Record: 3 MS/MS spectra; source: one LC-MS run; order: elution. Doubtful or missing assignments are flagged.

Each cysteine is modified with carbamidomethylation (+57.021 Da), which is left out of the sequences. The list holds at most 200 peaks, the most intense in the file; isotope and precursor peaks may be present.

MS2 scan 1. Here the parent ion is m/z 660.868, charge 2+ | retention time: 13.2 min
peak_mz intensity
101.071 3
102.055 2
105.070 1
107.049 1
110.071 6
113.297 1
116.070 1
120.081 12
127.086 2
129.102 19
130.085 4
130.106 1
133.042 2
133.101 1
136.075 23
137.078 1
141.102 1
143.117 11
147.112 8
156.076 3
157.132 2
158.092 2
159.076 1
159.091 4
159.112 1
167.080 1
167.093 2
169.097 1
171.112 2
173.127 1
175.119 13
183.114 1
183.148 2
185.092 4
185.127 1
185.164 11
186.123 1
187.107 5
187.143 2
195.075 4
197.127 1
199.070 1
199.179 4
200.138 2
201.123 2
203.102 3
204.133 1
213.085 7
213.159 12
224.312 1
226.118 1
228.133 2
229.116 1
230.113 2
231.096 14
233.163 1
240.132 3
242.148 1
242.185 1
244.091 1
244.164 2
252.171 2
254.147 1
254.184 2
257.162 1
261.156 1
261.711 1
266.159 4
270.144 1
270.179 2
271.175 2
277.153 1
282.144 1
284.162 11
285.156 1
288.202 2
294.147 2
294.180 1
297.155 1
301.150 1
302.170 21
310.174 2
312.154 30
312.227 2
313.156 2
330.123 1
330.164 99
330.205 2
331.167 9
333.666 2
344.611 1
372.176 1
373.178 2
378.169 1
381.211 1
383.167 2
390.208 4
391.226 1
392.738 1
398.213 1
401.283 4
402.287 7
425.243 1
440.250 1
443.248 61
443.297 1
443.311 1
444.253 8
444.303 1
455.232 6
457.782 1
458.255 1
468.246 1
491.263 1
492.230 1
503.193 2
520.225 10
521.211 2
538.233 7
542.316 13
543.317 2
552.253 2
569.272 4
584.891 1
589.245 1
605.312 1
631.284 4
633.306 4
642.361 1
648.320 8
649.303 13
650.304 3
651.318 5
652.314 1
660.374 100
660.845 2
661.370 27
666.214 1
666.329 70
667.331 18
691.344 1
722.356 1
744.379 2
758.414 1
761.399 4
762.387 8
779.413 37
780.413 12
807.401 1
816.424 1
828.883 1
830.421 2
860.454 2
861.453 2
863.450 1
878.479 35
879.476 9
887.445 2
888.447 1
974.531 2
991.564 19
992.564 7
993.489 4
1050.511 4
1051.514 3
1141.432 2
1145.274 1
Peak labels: 147.112: y1; 398.213: y3; 455.232: y4; 569.272: y5; 666.329: y6; 333.666: y6++; 779.413: y7; 390.208: y7++; 878.479: y8; 991.564: y9; 231.096: b2; 330.164: b3; 443.248: b4; 542.316: b5; 129.102: y1-H2O; 130.085: y1-NH3; 266.159: y2-H2O; 552.253: y5-NH3; 649.303: y6-NH3; 762.387: y7-NH3; 861.453: y8-NH3; 974.531: y9-NH3; 213.085: b2-H2O; 312.154: b3-H2O; 102.055: a1; 203.102: a2; 302.170: a3; 173.127: TV-CO internal; 183.114: TV-H2O internal; 185.164: VL-CO internal; 201.123: TV internal; 213.159: VL internal; 312.227: VLV internal; 383.167: PNGN internal; 520.225: PNGNH internal; 110.071: immonium H; 130.106: y1-H2O isotope; 313.156: b3-H2O isotope; 331.167: b3 isotope; 444.253: b4 isotope; 543.317: b5 isotope; 650.304: y6-NH3 isotope; 667.331: y6 isotope; 780.413: y7 isotope; 879.476: y8 isotope; 992.564: y9 isotope
Shortlist:
  [Formyl]-TTVLVLPNGNHK | strong, 90%
Intensity explained: 60%
Species: Dictyostelium discoideum

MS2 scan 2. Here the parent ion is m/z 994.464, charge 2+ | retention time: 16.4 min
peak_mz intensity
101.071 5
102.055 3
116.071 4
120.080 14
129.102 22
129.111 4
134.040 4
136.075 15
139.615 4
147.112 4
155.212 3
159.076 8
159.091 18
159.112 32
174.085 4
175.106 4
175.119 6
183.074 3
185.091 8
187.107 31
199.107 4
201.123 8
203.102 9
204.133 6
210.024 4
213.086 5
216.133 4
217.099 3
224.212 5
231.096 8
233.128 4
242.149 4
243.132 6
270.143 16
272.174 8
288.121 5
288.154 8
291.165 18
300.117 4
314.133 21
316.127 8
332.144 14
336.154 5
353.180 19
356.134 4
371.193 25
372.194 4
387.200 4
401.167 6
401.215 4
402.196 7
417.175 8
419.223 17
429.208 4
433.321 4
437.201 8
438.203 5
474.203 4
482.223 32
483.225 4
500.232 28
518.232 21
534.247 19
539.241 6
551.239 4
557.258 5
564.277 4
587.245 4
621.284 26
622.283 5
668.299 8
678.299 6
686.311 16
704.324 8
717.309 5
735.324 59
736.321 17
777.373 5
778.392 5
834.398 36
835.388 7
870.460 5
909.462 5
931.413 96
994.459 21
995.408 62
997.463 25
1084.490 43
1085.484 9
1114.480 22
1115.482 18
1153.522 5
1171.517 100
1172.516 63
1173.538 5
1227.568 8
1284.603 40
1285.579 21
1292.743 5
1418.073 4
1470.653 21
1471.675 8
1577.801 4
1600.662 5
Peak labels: no assignments
Shortlist: unknown

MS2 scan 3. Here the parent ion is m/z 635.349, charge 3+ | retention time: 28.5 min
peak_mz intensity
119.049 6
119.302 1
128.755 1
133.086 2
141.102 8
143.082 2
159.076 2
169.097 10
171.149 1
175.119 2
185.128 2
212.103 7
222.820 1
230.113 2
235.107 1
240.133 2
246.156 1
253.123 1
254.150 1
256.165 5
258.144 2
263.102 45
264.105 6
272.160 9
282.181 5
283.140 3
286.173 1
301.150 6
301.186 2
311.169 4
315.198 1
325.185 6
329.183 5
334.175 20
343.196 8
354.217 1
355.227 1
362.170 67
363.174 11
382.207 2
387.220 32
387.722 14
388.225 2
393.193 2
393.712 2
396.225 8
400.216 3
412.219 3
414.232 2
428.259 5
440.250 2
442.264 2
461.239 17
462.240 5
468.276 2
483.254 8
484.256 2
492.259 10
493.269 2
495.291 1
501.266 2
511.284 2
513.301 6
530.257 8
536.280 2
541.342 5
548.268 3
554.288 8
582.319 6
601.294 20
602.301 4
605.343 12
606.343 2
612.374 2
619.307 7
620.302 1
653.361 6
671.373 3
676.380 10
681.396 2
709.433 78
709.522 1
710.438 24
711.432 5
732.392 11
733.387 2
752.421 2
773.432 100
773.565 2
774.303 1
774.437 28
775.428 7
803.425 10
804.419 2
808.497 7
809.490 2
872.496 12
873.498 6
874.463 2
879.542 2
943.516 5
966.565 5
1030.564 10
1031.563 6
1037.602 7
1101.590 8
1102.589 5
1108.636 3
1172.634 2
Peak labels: 175.119: y1; 246.156: y2; 393.193: y3; 492.259: y4; 605.343: y5; 676.380: y6; 773.432: y7; 387.220: y7++; 872.496: y8; 1030.564: y10; 1172.634: y12; 263.102: b2; 362.170: b3; 461.239: b4; 548.268: b5; 619.307: b6; 732.392: b7; 803.425: b8; 874.463: b9; 428.259: y4-CH4SO; 541.342: y5-CH4SO; 709.433: y7-CH4SO; 808.497: y8-CH4SO; 879.542: y9-CH4SO; 966.565: y10-CH4SO; 1037.602: y11-CH4SO; 530.257: b5-H2O; 601.294: b6-H2O; 235.107: a2; 334.175: a3; 775.428: a8; 141.102: PA-CO internal; 143.082: AA internal; 159.076: SA internal; 169.097: PA internal; 185.128: AL internal; 212.103: AAS-H2O internal; 230.113: AAS internal; 240.133: VSA-H2O internal; 254.150: SAL-H2O internal; 256.165: ALA internal; 258.144: VSA internal; 272.160: SAL internal; 282.181: PAL internal; 301.150: AASA internal; 329.183: ASAV internal; 343.196: SALA internal; 264.105: b2 isotope; 363.174: b3 isotope; 387.722: y7++ isotope; 388.225: y7++ 2nd isotope; 462.240: b4 isotope; 602.301: b6-H2O isotope; 606.343: y5 isotope; 710.438: y7-CH4SO isotope; 774.437: y7 isotope; 873.498: y8 isotope; 1031.563: y10 isotope
Shortlist:
  [Formyl]-YAVVSALAASAVPALVM[Oxidation]AR | strong, 90%
Intensity explained: 82%
Species: Dictyostelium discoideum

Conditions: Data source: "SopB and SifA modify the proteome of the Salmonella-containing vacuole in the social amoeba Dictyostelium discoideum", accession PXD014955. The study's record names Dictyostelium discoideum and Salmonella enterica subsp. enterica serovar Typhimurium str. 14028S. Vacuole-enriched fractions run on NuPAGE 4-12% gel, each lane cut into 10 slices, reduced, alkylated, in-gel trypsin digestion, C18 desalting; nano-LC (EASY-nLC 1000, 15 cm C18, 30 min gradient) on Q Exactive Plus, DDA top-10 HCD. Sample conditions: fraction: gel slice 6. The enzyme used for digestion was trypsin. Fragmentation by HCD.